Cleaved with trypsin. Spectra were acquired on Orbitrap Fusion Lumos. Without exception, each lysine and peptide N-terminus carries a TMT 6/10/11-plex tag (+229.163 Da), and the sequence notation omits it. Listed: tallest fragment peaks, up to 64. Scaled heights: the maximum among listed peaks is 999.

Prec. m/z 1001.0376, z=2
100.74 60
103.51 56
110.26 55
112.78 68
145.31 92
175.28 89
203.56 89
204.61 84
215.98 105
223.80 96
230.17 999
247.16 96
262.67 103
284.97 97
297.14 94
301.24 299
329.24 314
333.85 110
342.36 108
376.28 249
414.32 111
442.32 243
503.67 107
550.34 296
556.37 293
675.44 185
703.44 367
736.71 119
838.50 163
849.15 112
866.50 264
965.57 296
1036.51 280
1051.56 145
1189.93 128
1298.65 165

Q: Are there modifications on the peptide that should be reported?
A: None.

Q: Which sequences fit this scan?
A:
  VLNFYVANADDSSK - 99%

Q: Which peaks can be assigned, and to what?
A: 230.17: intact tag | 301.24: a1 | 329.24: b1 | 376.28: y1 | 442.32: b2 | 550.34: y3 | 556.37: b3 | 675.44: a4 | 703.44: b4 | 838.50: a5 | 866.50: b5 | 965.57: b6 | 1036.51: y8 | 1298.65: y10

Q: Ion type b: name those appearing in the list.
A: b1, b2, b3, b4, b5 and b6.

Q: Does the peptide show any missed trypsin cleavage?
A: None were missed.

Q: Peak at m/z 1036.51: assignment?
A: For m/z 1036.51, the assignment is y8: the last 8 residues (ANADDSSK), charge 1+.

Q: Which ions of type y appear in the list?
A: y1, y3, y8 and y10.